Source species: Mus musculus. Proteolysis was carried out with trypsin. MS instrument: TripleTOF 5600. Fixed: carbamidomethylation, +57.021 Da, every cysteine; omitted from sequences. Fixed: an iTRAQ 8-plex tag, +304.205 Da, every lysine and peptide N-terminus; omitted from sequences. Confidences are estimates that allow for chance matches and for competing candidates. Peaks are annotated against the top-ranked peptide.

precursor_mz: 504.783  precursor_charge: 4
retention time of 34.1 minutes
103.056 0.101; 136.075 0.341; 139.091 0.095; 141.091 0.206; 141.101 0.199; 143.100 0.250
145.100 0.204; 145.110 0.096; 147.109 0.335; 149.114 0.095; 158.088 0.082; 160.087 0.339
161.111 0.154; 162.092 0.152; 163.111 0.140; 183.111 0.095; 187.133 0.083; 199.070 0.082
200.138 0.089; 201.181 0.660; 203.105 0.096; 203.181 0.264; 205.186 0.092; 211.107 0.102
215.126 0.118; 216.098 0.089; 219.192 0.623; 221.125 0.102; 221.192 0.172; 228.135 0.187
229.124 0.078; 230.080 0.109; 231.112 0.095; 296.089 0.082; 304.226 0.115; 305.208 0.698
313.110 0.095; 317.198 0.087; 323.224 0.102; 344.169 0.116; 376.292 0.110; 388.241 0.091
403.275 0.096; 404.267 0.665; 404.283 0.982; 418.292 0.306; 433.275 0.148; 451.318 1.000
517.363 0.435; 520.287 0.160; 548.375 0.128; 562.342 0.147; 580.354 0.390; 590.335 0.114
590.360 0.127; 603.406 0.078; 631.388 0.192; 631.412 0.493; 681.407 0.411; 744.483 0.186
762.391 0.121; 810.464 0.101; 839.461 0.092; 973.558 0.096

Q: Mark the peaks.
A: y1 +K 451.32; y2 +E 580.35; y3 +T 681.41; b1 +V 404.28; b2 +I 517.36; b3 +N 631.41; b4 +L 744.48; b6 +ND 973.56; y2-H2O 562.34; y4-H2O 810.46; a1 376.29; a3 603.41

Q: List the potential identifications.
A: VINLNDNTFTEK, 99%

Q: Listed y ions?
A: y1, y2 and y3.